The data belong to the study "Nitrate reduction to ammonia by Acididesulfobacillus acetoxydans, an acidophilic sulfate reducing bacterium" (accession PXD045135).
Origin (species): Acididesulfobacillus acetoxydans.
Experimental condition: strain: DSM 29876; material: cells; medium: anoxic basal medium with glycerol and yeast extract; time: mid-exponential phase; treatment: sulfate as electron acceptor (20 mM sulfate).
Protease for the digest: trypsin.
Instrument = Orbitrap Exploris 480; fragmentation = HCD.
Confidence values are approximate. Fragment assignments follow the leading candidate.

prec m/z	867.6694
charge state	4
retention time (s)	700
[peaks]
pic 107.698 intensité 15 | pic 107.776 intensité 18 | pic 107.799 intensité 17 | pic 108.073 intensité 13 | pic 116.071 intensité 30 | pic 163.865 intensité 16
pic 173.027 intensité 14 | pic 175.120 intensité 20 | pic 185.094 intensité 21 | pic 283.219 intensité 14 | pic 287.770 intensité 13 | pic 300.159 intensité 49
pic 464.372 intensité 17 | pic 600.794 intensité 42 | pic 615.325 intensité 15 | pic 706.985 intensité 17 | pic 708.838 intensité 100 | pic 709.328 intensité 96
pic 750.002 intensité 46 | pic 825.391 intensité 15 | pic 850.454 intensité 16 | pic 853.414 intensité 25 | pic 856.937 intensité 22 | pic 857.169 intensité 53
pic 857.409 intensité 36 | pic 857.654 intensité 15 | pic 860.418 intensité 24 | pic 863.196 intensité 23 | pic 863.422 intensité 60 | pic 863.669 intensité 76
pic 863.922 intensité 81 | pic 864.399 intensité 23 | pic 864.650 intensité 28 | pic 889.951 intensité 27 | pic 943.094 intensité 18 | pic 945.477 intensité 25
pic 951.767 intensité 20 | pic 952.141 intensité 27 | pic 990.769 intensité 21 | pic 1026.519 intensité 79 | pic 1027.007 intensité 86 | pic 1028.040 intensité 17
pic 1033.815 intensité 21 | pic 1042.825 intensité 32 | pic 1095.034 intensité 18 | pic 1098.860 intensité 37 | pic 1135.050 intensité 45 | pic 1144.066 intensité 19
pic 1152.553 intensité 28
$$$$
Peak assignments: 175.120 (y1) | 600.794 (y11++) | 615.325 (y6) | 706.985 (y20+++) | 708.838 (y13++) | 750.002 (y21+++) | 863.422 (prec-NH3++++) | 863.669 (prec-NH3++++ isotope) | 863.922 (prec-NH3++++ 2nd isotope) | 889.951 (b17++) | 951.767 (b27+++) | 990.769 (y29+++) | 1026.519 (b20++) | 1033.815 (y30+++)
Match: VLRESGPALAPEERSGEASDSEGRNEEASNPAR, very likely
Calculated mass: 3466.6309 Da
Mass error: +5.1 ppm
Bonds covered: 9 of 32
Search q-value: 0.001
Organism: Acididesulfobacillus acetoxydans
Neutral mass: 3466.648 Da